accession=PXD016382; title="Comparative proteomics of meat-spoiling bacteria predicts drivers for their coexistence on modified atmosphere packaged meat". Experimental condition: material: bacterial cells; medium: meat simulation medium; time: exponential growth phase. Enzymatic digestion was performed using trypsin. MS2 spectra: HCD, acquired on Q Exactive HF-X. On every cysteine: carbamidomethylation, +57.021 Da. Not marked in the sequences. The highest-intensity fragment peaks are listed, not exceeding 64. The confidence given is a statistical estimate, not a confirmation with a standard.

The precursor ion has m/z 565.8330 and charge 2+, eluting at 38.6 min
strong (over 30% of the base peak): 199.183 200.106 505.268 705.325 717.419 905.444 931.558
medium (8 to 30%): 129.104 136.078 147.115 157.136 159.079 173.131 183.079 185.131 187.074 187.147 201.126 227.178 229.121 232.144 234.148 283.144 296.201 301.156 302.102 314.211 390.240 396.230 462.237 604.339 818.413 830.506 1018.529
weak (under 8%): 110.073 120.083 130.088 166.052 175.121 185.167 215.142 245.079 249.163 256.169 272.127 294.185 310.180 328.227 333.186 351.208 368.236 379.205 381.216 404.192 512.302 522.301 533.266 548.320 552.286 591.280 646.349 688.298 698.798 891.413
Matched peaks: [(147.115, "y1+ +K"), (234.148, "y2+ +S"), (390.240, "y4+ +GV"), (505.268, "y5+ +N[Deamidated]"), (604.339, "y6+ +V"), (717.419, "y7+ +L"), (830.506, "y8+ +I"), (931.558, "y9+ +T"), (200.106, "b2+ +AQ"), (301.156, "b3+ +T"), (129.104, "y1-H2O+"), (130.088, "y1-NH3+"), (183.079, "b2-NH3+"), (283.144, "b3-H2O+"), (396.230, "b4-H2O+"), (272.127, "int(VN[Deamidated]G)"), (328.227, "int(TIL)")]
Putative peptide: AQTILVN[Deamidated]GVSK
Conf.: high, 99%
Chemical formula: C49H87N13O17; Error: +15.2 ppm; Cleavages seen: 8 of 10; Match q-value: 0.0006; Precursor neutral mass: 1129.651 Da; Order not shown by the fragments: A1-Q2, G8-V9